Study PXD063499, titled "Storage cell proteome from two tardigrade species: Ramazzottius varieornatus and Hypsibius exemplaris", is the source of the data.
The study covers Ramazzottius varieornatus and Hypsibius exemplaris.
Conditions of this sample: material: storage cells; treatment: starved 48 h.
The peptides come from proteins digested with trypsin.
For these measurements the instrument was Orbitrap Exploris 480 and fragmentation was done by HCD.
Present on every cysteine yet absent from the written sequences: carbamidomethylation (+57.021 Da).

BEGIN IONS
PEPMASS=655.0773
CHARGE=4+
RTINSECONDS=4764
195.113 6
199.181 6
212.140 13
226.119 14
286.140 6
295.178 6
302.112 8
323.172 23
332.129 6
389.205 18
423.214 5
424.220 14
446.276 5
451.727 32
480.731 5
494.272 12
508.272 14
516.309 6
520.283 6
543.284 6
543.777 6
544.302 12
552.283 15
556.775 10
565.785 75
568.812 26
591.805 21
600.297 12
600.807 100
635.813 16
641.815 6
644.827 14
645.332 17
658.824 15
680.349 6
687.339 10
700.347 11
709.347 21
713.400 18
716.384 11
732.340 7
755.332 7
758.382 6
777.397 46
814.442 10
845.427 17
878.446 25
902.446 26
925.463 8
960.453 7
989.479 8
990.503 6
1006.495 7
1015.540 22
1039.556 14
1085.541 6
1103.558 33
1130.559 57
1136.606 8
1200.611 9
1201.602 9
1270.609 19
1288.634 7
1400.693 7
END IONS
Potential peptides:
  AVVHHTAEGIDWTPPQTPSM[Oxidation]WIK | 0.99
Modifications: oxidation on M20 | Formula: C119H177N31O34S | Error: +0.2 ppm | Intensity explained: 80% | Bonds covered: 15 of 22 | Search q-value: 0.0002 | Organism: Ramazzottius varieornatus | Stretches of unproven order: A1-H5, S19-M20, W21-K23
Identified fragments: y3 (446.276); y5 (680.349); y6 (777.397); y6²⁺ (389.205); y7 (878.446); y8 (1006.495); y9 (1103.558); y9²⁺ (552.283); y10 (1200.611); y10²⁺ (600.807); b5 (544.302); b6²⁺ (323.172); b7 (716.384); b8 (845.427); b8²⁺ (423.214); b9 (902.446); b9²⁺ (451.727); b10 (1015.540); b10²⁺ (508.272); b11 (1130.559); b11²⁺ (565.785); b12²⁺ (658.824); b13²⁺ (709.347); y6-CH4SO (713.400); y7-CH4SO (814.442); y8-NH3 (989.479); y9-CH4SO (1039.556); y9-H2O (1085.541); y9-CH4SO²⁺ (520.283); y9-H2O²⁺ (543.284); y9-NH3²⁺ (543.777); y10-CH4SO (1136.606); y10-CH4SO²⁺ (568.812); y10-H2O²⁺ (591.805); b11-H2O²⁺ (556.775); b13-H2O²⁺ (700.347); a5 (516.309); int. PP (195.113); int. PQ (226.119); int. GID (286.140); int. DW (302.112); int. PSM[Oxidation] (332.129); int. TPPQ (424.220)